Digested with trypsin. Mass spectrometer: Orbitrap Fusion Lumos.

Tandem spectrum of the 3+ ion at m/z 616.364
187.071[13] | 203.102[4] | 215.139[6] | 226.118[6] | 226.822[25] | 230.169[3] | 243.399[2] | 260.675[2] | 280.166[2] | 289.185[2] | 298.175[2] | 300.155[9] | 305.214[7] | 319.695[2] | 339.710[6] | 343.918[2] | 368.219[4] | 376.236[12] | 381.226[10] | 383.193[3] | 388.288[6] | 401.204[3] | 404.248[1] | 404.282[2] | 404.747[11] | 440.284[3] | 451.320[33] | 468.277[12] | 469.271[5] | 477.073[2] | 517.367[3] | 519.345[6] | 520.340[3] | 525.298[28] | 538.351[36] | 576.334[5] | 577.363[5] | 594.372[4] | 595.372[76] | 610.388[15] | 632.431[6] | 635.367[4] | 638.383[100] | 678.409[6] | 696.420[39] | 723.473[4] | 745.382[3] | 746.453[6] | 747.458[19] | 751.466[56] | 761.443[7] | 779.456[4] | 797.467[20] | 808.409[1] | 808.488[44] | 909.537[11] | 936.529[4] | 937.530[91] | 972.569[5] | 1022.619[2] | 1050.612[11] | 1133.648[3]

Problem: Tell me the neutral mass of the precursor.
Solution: Take the m/z, subtract 1.00728, multiply what remains by 3, and you get 1846.070 Da.

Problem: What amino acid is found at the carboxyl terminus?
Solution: Lysine, written K.

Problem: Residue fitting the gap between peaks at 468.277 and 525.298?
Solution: It works out to 57.021, which fits glycine (G) (residue mass 57.021).

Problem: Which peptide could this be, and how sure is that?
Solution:
#1 [TMTpro]-YGILGELTTGSK[TMTpro] 99%

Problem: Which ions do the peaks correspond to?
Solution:
y1 451.320
y2 538.351
y3 595.372
y4 696.420
y5 797.467
b1 468.277
b2 525.298
b3 638.383
b4 751.466
b5 808.488
b6 937.530
b7 1050.612
y2-H2O 520.340
y2-H2O 2+ 260.675
y3-H2O 577.363
y3-H2O 2+ 289.185
y4-H2O 678.409
y4-H2O 2+ 339.710
y5-H2O 779.456
b8-H2O 1133.648
a1 440.284
a3 610.388
a4 723.473
a6 909.537
a7 1022.619
internal GE 187.071
internal TT 203.102
internal LT 215.139
internal LGE 300.155
internal GELT 401.204
whole tag 305.214

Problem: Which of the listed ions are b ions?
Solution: b1, b2, b3, b4, b5, b6 and b7.

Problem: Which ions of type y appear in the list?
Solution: y1, y2, y3, y4 and y5.

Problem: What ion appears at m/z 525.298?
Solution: The peak at m/z 525.298 comes from b2, that is, the first 2 residues (YG), charge 1+.

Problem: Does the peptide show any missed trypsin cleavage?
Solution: None.